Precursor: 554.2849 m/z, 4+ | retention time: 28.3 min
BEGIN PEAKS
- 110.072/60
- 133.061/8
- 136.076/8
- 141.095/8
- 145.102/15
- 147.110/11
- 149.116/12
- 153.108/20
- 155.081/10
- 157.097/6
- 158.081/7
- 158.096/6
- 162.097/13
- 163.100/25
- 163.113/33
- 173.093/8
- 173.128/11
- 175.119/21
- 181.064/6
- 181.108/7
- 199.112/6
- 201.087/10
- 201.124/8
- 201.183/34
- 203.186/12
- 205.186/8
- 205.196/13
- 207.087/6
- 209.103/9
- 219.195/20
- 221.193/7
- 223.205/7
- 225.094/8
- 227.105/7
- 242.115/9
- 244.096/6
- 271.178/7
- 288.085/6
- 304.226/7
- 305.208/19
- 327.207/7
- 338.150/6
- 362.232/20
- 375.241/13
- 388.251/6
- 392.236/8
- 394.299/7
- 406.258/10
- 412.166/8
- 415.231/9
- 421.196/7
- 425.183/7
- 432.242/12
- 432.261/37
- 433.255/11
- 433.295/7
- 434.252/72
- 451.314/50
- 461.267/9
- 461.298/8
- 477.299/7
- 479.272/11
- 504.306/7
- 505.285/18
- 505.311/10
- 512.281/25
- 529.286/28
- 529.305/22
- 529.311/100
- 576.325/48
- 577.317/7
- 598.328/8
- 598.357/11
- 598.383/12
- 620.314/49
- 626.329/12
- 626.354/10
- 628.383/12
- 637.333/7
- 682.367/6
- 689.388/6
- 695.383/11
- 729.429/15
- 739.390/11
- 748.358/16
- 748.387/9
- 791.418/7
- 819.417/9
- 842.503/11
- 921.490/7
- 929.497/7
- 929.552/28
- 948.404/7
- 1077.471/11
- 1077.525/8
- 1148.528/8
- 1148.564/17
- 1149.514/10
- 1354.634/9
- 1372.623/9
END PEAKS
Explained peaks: {"110.072": "imm. H", "175.119": "y1", "242.115": "internal PGS", "271.178": "y2-NH3", "338.150": "internal EAH", "375.241": "y3", "406.258": "a1", "415.231": "y4-NH3", "432.261": "y4", "434.252": "b1", "477.299": "a2", "505.285": "b2", "512.281": "y5-NH3", "529.311": "y5", "620.314": "b3", "628.383": "y6", "729.429": "y7", "748.387": "b4", "791.418": "a5", "819.417": "b5", "842.503": "y8", "929.552": "y9", "1148.528": "b8", "1354.634": "b10-H2O", "1372.623": "b10"}
Sequence: (+304.21)-EADQAEEAHSLTVPGSLR
Conf.: firm, 99%
PTMs: an iTRAQ 8-plex tag on the N-terminus; Formula: C86[13C]7H152N27[15N]O34; Theoretical neutral mass: 2213.1231 Da; Mass error: -5.7 ppm; Share of listed intensity explained: 39%; Protein match: Tenascin C (TNC, A0ABI7X4E5); Location: 1292-1309; Protein's organism: Felis catus

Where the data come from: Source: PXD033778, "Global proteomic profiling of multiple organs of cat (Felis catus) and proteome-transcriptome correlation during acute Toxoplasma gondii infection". The biological source of the sample is Felis catus. Enzyme: trypsin. Note that the instrument was TripleTOF 5600.